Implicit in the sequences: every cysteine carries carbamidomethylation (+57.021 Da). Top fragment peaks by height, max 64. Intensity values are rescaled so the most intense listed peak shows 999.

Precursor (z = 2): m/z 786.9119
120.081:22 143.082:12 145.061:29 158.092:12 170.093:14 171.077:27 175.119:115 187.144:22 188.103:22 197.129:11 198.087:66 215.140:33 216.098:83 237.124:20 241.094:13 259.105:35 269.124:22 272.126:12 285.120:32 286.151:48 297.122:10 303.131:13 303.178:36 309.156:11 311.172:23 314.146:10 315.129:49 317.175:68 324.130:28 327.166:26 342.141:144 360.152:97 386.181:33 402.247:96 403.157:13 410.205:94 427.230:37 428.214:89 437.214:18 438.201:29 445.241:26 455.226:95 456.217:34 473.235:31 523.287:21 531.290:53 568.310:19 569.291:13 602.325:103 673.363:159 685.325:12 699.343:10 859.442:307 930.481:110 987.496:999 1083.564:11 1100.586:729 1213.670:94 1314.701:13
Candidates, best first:
#1 GSNTLLGAWAAEVQR (0.99)
Monoisotopic mass: 1571.8056 Da
Matched intensity: 86%
Backbone bonds with an ion: 13 of 14
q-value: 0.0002
From protein: 5'-nucleotidase (TPE_0395, S6A2R0)
Position in protein: 399-413
Neutral mass: 1571.809 Da
Stretches of unproven order: G1-S2
Peak identities:
120.081 22 none
143.082 12 int(AA)
145.061 29 b2
158.092 12 y1-NH3
170.093 14 none
171.077 27 none
175.119 115 y1
187.144 22 int(TL-CO)
188.103 22 int(NT-CO)
197.129 11 int(TL-H2O)
198.087 66 int(NT-H2O)
215.140 33 int(TL)
216.098 83 int(NT)
237.124 20 none
241.094 13 b3-H2O
259.105 35 b3
269.124 22 none
272.126 12 int(AAE)
285.120 32 int(SNT-H2O)
286.151 48 y2-NH3
297.122 10 none
303.131 13 int(SNT)
303.178 36 y2
309.156 11 none
311.172 23 none
314.146 10 none
315.129 49 none
317.175 68 none
324.130 28 none
327.166 26 none
342.141 144 b4-H2O
360.152 97 b4
386.181 33 int(GAWA)
402.247 96 y3
403.157 13 none
410.205 94 none
427.230 37 none
428.214 89 int(AEVQ)
437.214 18 none
438.201 29 none
445.241 26 a5
455.226 95 b5-H2O
456.217 34 none
473.235 31 b5
523.287 21 none
531.290 53 y4
568.310 19 b6-H2O
569.291 13 b6-NH3
602.325 103 y5
673.363 159 y6
685.325 12 none
699.343 10 none
859.442 307 y7
930.481 110 y8
987.496 999 y9
1083.564 11 y10-NH3
1100.586 729 y10
1213.670 94 y11
1314.701 13 none

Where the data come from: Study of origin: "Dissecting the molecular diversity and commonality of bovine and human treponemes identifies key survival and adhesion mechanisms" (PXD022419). Experimental condition: organism: Treponema pedis; material: cell pellet. The enzyme used for digestion was trypsin. Recorded on Q Exactive.